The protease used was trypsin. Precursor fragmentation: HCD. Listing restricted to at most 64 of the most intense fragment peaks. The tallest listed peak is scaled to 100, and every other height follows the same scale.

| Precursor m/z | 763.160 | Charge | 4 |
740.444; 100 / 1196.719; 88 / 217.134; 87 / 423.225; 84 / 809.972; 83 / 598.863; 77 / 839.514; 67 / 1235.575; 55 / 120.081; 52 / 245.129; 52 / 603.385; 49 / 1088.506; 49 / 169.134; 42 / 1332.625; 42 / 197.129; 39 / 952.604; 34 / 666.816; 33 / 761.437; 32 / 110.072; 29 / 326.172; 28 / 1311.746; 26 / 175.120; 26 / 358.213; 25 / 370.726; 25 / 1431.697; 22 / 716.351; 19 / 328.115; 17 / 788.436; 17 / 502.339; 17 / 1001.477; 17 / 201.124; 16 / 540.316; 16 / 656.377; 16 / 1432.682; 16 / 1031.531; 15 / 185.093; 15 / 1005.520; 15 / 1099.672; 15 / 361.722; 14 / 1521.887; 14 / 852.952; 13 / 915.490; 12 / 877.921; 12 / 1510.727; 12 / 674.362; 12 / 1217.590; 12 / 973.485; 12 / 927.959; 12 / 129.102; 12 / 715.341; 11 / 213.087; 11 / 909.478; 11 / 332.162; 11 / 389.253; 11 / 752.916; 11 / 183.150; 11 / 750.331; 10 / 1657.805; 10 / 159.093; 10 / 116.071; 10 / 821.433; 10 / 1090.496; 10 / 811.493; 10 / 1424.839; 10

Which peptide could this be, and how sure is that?
* VPFSSFRPVSPDDPPLDPFLVHTLTIR 0.98

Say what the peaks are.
{"H immonium": 110.072, "F immonium": 120.081, "a(2)": 169.134, "y(1)": 175.120, "int SP": 185.093, "b(2)": 197.129, "int PD": 213.087, "int PF-CO": 217.134, "int PF": 245.129, "int PLD": 326.172, "int PDD": 328.115, "int PFS": 332.162, "int PFL": 358.213, "y(6)-H2O(2+)": 361.722, "y(6)(2+)": 370.726, "y(3)": 389.253, "int DPPL": 423.225, "y(4)": 502.339, "y(14)(3+)": 540.316, "y(10)(2+)": 598.863, "y(5)": 603.385, "y(11)(2+)": 656.377, "b(13)(2+)": 716.351, "y(6)": 740.444, "y(14)(2+)": 809.972, "b(7)": 821.433, "y(7)": 839.514, "y(8)": 952.604, "y(9)": 1099.672, "y(10)": 1196.719, "y(11)": 1311.746, "y(12)": 1424.839, "b(13)": 1431.697, "b(14)-H2O": 1510.727, "y(13)": 1521.887}

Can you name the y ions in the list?
y1, y3, y4, y5, y6, y7, y8, y9, y10, y11, y12, y13 and y14.